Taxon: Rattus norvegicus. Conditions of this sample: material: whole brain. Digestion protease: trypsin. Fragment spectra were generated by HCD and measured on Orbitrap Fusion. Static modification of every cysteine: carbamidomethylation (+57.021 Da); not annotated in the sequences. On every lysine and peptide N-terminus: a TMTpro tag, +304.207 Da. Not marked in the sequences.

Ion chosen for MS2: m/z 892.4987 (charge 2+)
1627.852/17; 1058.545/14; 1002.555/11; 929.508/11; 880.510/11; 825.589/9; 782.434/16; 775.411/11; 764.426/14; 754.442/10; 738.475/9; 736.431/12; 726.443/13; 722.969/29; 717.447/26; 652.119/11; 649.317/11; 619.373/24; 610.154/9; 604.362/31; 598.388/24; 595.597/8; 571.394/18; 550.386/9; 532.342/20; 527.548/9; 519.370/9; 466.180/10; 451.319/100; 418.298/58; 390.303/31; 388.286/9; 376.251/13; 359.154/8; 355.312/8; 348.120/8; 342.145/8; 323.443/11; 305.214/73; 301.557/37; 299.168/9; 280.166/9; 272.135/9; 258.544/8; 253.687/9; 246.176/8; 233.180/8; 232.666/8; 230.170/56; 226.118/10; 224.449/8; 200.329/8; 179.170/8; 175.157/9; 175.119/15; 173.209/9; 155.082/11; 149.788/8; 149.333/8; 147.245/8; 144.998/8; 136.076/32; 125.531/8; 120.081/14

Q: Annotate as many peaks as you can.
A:
451.319 y1 +K
598.388 y2 +F
726.443 y3 +Q
1002.555 y5 +FE
418.298 b1 +L
532.342 b2 +N
619.373 b3 +S
782.434 b4 +Y
929.508 b5 +F
1058.545 b6 +E
764.426 b4-H2O
390.303 a1
754.442 a4
120.081 imm. F
136.076 imm. Y
305.214 intact tag

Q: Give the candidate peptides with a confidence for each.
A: LNSYFEQFK [very strong]

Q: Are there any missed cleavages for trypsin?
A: Missed sites: 0.

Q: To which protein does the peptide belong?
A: Inositol polyphosphate-4-phosphatase type I A (Inpp4a, Q62784), residues 792 to 800.